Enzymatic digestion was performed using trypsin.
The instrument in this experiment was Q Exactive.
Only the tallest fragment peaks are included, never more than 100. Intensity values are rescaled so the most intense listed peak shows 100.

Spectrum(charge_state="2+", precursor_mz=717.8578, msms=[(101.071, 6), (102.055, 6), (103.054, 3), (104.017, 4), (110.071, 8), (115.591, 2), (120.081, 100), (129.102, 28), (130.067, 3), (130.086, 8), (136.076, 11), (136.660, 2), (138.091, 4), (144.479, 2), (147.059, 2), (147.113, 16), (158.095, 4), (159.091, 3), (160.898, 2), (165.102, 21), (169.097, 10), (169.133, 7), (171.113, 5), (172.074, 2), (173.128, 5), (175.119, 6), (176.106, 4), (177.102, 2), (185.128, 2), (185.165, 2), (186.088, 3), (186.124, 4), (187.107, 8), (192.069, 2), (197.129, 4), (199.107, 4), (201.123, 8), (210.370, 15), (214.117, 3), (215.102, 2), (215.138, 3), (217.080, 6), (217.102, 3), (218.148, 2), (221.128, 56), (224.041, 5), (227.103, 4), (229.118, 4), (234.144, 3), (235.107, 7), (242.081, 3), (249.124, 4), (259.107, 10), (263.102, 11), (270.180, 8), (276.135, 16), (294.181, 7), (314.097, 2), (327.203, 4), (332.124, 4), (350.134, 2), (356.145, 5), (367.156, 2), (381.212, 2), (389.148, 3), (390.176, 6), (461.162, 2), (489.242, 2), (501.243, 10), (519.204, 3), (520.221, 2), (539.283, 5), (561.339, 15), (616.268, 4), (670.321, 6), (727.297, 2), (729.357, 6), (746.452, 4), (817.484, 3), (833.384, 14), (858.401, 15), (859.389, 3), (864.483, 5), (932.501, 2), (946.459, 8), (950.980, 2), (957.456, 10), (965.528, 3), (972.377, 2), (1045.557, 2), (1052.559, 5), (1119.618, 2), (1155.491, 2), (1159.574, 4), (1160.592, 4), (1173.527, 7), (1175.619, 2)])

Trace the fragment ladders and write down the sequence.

For precursor m/z 717.8578 and charge 2+: neutral mass 1433.701 Da.

The y ions, taken from the C-terminus, build up from water plus a proton (19.018):
y1 147.113: +128.095 = K
y2 234.144: +87.031 = S
y3 381.212: +147.068 = F
y5 539.283: +158.071 = tentatively A + S, or G + T, order unknown
y6 670.321: +131.038 = M
y7 833.384: +163.063 = Y
y8 946.459: +113.075 = L/I
y10 1159.574: +213.115 = tentatively G + R, or N + V, order unknown
From the final y ion to the whole peptide (MH+): 275.13 = tentatively F + Q, or K + M(+15.99), order unknown

Series: b; read from: N-terminus; start: a proton (1.007):
b2 276.135: +275.128 = tentatively F + Q, or K + M(+15.99), order unknown
b3 390.176: +114.041 = N
b4 489.242: +99.066 = V

So far the sequence reads [275.128 Da]NVLYM[158.071 Da]FSK, with masses in place of the unread parts. Each L may be isoleucine.

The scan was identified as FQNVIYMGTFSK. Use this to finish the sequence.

275.128 = FQ (calculated 275.127)
158.071 = GT (calculated 158.069)
The peptide's calculated mass is 1433.701 Da.

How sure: confident
Explained peaks: 101.071 -> immonium Q, 120.081 -> immonium F, 129.102 -> y1-H2O, 130.086 -> y1-NH3, 136.076 -> immonium Y, 147.113 -> y1, 234.144 -> y2, 259.107 -> b2-NH3, 276.135 -> b2, 327.203 -> int(NVI), 381.212 -> y3, 390.176 -> b3, 489.242 -> b4, 539.283 -> y5, 670.321 -> y6, 833.384 -> y7, 946.459 -> y8, 1045.557 -> y9, 1159.574 -> y10